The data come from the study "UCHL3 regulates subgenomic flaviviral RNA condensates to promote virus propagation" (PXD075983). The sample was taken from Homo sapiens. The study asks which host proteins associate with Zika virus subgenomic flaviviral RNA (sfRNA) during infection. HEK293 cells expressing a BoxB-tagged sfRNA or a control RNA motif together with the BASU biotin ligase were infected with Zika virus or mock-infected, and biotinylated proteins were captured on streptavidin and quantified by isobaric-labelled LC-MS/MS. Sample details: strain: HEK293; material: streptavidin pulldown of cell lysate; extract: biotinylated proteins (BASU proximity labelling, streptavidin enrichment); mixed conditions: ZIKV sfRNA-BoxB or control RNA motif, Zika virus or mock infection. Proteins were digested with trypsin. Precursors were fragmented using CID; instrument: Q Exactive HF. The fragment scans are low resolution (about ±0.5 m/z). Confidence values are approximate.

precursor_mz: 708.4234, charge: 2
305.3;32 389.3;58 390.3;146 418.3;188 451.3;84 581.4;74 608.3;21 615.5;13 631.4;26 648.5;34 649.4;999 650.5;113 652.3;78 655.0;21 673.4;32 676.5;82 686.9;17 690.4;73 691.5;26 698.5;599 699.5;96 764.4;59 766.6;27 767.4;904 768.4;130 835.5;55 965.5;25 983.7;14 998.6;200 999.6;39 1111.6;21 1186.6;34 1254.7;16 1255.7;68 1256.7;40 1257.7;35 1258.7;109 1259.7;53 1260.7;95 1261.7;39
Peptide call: [+304.2071]-IYADPTK[+304.2071]
P(correct): 99%
Chemical formula: C53[13C]14H108N10[15N]4O18; Calculated mass: 1414.8317 Da; Precursor mass error: +0.4 ppm; Share of listed intensity explained: 65%; Taxon: Homo sapiens; Observed mass: 1414.832 Da; Order not shown by the fragments: P5-T6
Labelled peaks: {"y1": 451.3, "y3": 649.4, "y4": 764.4, "y5": 835.5, "y6": 998.6, "b1": 418.3, "b2": 581.4, "b3": 652.3, "b4": 767.4, "b6": 965.5, "y3-H2O": 631.4, "a1": 390.3, "y3+i": 650.5, "b4+i": 768.4, "y6+i": 999.6}